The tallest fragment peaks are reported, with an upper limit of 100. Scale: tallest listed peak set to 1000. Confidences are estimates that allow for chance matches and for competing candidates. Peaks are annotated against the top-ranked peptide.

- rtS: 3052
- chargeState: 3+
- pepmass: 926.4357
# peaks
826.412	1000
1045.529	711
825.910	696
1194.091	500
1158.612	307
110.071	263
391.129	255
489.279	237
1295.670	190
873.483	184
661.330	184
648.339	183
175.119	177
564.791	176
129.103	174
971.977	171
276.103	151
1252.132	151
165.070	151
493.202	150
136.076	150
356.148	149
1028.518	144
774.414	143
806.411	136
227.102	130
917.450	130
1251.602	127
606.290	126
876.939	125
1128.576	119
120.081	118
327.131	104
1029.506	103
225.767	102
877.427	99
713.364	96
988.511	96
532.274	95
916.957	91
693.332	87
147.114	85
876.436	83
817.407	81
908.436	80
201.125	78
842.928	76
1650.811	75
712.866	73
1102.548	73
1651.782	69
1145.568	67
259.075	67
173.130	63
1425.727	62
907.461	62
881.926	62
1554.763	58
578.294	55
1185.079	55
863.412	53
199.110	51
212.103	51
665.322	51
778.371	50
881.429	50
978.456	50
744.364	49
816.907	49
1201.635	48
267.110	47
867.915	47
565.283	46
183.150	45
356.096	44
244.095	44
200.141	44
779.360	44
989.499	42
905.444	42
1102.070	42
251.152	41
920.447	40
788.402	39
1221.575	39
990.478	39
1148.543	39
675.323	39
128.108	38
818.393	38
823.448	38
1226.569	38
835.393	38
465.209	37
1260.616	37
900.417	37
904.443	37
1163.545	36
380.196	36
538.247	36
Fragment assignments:
y1: 175.119
y4: 532.274
y6: 744.364
y8: 1029.506
y9: 1128.576
y9²⁺: 564.791
y14²⁺: 842.928
y15²⁺: 907.461
y16²⁺: 971.977
y17²⁺: 1028.518
y19²⁺: 1145.568
y20²⁺: 1194.091
y21²⁺: 1251.602
y22³⁺: 877.427
b2: 276.103
b3: 391.129
y10-NH3: 1226.569
y20-H2O²⁺: 1185.079
b2-CH4SO: 212.103
b2-NH3: 259.075
b3-CH4SO: 327.131
b8-CH4SO: 900.417
prec-H2O³⁺: 920.447
Imm-F: 120.081
ID: M(+15.99)QDPSFIEESQLIDVREPDEVER 99%
Modified residues: oxidation on M1
Theoretical neutral mass: 2776.2862 Da
Precursor mass error: -0.3 ppm
Share of listed intensity explained: 25%
Bond coverage: 13 of 22
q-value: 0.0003
Protein: Peptidylprolyl isomerase (CFC21_021645, A0A9R1EAS6)
Species: Triticum aestivum

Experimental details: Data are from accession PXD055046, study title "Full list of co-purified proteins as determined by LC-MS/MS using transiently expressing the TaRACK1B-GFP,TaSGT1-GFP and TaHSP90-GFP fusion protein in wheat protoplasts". The sample derives from Triticum aestivum. Recorded for this sample: material: protoplasts; genotype: transient expression of TaSGT1-GFP; treatment: bait TaSGT1-GFP; time: 16 h after transfection; extract: immunoprecipitation eluate. Proteins were cut into peptides with trypsin. Tandem mass spectra were obtained by HCD.